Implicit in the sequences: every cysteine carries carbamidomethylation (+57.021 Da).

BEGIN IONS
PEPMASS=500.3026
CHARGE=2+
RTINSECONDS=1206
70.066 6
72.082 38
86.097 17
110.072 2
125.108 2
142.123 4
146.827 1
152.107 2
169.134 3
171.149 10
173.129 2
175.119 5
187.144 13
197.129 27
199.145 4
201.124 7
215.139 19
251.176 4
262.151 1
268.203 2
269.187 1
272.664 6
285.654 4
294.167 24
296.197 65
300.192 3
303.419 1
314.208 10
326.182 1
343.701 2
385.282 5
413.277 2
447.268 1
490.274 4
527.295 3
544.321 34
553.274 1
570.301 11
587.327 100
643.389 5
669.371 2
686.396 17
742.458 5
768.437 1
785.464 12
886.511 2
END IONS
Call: LTVVPGK[Carbamyl]SR
Confidence: 85%
Mods: carbamylation on K7 | Share of listed intensity explained: 84% | Cleavages seen: 7 of 8 | Protein's organism: Candidatus Nitrospira | Observed mass: 998.591 Da | Residues whose order the peaks leave open: G6-K7
Interpreted peaks:
- imm P, 70.066
- imm V, 72.082
- imm L/I, 86.097
- internal VV-CO, 171.149
- internal TV-CO, 173.129
- y1, 175.119
- a2, 187.144
- b2-H2O, 197.129
- internal VV, 199.145
- internal TV, 201.124
- b2, 215.139
- y2, 262.151
- y5-NH3 2+, 285.654
- y5 2+, 294.167
- b3-H2O, 296.197
- internal TVV, 300.192
- b3, 314.208
- internal PGK[Carbamyl], 326.182
- y6 2+, 343.701
- a4, 385.282
- b4, 413.277
- y4, 490.274
- y5-NH3, 570.301
- y5, 587.327
- y6-NH3, 669.371
- y6, 686.396
- y7-NH3, 768.437
- y7, 785.464
- y8, 886.511

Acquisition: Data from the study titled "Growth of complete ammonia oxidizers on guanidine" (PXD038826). The sample derives from Candidatus Nitrospira inopinata. Cleavage enzyme: trypsin. These are HCD spectra acquired on Q Exactive HF.